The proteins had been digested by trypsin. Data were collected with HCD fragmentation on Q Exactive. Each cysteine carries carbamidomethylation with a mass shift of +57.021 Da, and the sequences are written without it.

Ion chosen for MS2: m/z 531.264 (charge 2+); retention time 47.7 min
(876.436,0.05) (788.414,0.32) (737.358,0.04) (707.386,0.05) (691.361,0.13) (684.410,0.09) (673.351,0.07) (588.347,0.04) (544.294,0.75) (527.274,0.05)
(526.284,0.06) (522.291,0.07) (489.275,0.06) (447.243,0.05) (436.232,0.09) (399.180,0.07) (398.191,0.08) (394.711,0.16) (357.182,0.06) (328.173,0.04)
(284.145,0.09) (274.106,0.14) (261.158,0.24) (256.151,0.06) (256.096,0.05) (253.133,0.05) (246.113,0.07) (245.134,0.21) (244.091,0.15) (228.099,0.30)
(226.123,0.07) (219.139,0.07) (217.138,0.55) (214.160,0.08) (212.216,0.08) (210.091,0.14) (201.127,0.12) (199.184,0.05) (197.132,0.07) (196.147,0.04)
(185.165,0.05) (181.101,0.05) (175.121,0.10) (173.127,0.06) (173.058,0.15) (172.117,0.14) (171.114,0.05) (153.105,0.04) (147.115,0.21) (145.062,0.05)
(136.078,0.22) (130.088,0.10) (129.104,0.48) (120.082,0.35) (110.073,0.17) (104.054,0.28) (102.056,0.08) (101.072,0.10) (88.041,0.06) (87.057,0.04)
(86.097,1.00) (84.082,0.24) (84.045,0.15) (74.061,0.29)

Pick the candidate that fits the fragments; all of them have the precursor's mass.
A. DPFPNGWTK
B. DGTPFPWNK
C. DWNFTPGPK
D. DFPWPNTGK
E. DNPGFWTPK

Choice B, DGTPFPWNK.

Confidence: secure
Peak identities:
T immonium: 74.061
K-NH3 immonium: 84.082
N immonium: 87.057
a1: 88.041
F immonium: 120.082
y1-H2O: 129.104
y1-NH3: 130.088
a2: 145.062
y1: 147.115
b2: 173.058
a3: 246.113
b3-H2O: 256.096
y2: 261.158
b3: 274.106
y6++: 394.711
y7-H2O++: 436.232
y3: 447.243
y4-H2O: 526.284
y4-NH3: 527.274
y4: 544.294
y5: 691.361
y6: 788.414